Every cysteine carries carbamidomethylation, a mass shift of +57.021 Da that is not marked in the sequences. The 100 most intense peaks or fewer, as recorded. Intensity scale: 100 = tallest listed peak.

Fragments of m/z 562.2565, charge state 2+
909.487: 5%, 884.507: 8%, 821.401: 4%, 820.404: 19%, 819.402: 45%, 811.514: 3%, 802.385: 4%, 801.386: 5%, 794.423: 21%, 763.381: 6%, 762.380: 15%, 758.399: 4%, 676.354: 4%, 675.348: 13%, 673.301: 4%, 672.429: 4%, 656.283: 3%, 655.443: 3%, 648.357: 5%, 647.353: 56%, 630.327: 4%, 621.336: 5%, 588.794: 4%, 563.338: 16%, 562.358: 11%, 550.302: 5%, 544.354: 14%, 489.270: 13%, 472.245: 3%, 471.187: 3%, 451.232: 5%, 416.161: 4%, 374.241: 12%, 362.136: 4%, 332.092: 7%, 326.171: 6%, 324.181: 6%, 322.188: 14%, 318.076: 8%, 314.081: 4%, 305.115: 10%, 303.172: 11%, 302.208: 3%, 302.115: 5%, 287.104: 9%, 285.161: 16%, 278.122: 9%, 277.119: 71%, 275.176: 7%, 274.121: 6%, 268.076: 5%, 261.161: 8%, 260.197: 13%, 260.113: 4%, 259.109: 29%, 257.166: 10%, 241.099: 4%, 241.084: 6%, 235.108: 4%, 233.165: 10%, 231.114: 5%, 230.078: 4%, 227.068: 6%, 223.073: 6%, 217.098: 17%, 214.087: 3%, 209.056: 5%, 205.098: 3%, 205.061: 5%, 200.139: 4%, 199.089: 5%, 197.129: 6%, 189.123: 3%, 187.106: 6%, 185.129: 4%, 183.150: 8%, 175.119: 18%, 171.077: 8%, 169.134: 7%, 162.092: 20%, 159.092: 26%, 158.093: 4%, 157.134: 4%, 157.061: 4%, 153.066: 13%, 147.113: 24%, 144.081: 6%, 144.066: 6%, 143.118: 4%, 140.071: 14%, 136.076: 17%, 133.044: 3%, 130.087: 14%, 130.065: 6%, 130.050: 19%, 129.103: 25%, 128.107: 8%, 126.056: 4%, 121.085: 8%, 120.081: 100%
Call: (+42.01)-DFGSWDNLK (weak); (+42.01)-DFGSWDNIK (weak)
I/L variants: identical fragment masses.
Precursor neutral mass: 1122.498 Da
Peak identities (best match): 120.08 imm F | 121.09 imm F isotope | 129.10 y1-H2O | 130.05 a1 | 130.09 y1-NH3 | 147.11 y1 | 159.09 imm W | 260.20 y2 | 277.12 a2 | 278.12 a2 isotope | 287.10 b2-H2O | 305.12 b2 | 362.14 b3 | 374.24 y3 | 416.16 int WDN | 472.25 y4-NH3 | 489.27 y4 | 675.35 y5 | 676.35 y5 isotope | 762.38 y6 | 763.38 y6 isotope | 801.39 y7-H2O | 802.39 y7-H2O isotope | 819.40 y7 | 820.40 y7 isotope | 821.40 y7 2nd isotope

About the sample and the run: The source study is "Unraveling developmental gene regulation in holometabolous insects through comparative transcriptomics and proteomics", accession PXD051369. Organism of origin: Bombyx mori. The sample: material: whole animal; time: pupa, day 3 post-pupation; stage: pupa. The peptides come from proteins digested with trypsin. The mass spectrometer used was Orbitrap Exploris 480, with HCD as the fragmentation method.